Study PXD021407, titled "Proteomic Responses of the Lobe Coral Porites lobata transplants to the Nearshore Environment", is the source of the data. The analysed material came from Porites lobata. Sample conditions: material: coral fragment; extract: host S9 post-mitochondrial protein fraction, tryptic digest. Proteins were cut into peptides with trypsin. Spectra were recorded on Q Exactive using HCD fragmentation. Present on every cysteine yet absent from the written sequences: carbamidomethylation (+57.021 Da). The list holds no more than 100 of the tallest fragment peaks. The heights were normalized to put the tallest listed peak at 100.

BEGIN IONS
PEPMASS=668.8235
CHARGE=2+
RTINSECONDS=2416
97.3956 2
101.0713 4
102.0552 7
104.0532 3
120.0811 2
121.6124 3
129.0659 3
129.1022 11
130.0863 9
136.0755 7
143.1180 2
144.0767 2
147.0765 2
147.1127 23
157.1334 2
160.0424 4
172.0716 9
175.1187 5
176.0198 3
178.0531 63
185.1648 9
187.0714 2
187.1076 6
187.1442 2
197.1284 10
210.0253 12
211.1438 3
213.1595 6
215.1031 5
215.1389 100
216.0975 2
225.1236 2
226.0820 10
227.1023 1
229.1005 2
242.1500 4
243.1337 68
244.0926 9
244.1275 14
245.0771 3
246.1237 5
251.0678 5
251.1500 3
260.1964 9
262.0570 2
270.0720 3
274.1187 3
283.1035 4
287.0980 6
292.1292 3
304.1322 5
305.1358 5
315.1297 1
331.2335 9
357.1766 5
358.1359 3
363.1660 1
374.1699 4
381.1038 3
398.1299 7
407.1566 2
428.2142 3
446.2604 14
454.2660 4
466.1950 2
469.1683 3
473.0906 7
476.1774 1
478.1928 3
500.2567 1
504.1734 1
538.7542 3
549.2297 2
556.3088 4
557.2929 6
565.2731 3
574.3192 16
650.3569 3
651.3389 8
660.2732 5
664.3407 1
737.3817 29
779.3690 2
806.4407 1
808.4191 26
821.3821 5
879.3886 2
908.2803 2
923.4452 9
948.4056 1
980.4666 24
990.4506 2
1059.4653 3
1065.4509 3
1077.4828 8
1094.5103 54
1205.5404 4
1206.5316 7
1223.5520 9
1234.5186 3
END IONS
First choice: IENGDAYQDALK [near certain]
Mods: none | Molecular formula: C57H89N15O22 | Calculated monoisotopic mass: 1335.6307 Da | Precursor mass error: +1.3 ppm | Explained intensity: 65% | Cleavage: one end was not made by the enzyme | Order not fixed by the main ion series: none
Fragment ions: y1 = 147.1127, y2 = 260.1964, y3 = 331.2335, y4 = 446.2604, y5 = 574.3192, y6 = 737.3817, y7 = 808.4191, y8 = 923.4452, y9 = 980.4666, y10 = 1094.5103, y11 = 1223.5520, b2 = 243.1337, b3 = 357.1766, y1-H2O = 129.1022, y1-NH3 = 130.0863, y5-H2O = 556.3088, y5-NH3 = 557.2929, y10-NH3 = 1077.4828, y10-H2O²⁺ = 538.7542, y11-H2O = 1205.5404, y11-NH3 = 1206.5316, b2-H2O = 225.1236, a2 = 215.1389, int NG-CO = 144.0767, int NG = 172.0716, int DA = 187.0714, int EN-CO = 216.0975, int EN-H2O = 226.0820, int EN = 244.0926, int NGD = 287.0980, int YQ = 292.1292, int QDA = 315.1297, int NGDA = 358.1359, int AYQ = 363.1660, int YQD = 407.1566, int QDAL = 428.2142, int DAYQ = 478.1928, imm Q = 101.0713, imm E = 102.0552, imm Y = 136.0755